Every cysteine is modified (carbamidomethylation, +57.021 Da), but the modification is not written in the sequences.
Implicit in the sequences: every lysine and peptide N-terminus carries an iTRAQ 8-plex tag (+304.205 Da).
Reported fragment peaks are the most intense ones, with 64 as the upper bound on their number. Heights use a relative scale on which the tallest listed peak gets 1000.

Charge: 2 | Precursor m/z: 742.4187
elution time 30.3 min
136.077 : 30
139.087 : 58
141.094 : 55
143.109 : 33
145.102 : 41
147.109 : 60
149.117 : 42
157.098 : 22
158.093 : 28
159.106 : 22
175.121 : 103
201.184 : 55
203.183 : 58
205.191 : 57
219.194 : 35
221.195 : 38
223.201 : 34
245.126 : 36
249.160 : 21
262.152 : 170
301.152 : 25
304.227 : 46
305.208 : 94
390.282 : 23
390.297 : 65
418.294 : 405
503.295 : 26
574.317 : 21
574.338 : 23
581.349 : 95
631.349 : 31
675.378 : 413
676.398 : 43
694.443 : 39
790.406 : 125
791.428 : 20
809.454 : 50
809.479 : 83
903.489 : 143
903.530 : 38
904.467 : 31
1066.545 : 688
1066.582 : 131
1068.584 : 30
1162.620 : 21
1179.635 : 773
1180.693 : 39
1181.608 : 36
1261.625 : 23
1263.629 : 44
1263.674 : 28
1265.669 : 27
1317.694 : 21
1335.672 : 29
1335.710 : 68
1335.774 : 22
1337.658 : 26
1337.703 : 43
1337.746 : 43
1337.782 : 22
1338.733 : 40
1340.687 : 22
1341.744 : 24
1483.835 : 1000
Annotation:
y1: 175.12
y2: 262.15
y4: 503.30
y5: 574.34
y6: 675.38
y7: 790.41
y8: 903.49
y9: 1066.55
b1: 418.29
b2: 581.35
b3: 694.44
b4: 809.48
y1-17: 158.09
y2-17: 245.13
a1: 390.30
prec: 1483.84
int(TAQ): 301.15
immonium Y: 136.08
Match: IYLDTAQISR 99%
PTMs: only the fixed ones
Calculated monoisotopic mass: 1482.8349 Da
Precursor mass error: -8.1 ppm
Matched intensity: 58%
Backbone bonds with an ion: 8 of 9
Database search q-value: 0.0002
Order not fixed by the main ion series: Q7-I8

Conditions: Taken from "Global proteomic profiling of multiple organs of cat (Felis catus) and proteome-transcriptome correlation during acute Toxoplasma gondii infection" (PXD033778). Organism: Felis catus. Recorded for this sample: time: 7 days post-infection. Cleavage enzyme: trypsin. For these measurements the instrument was TripleTOF 5600.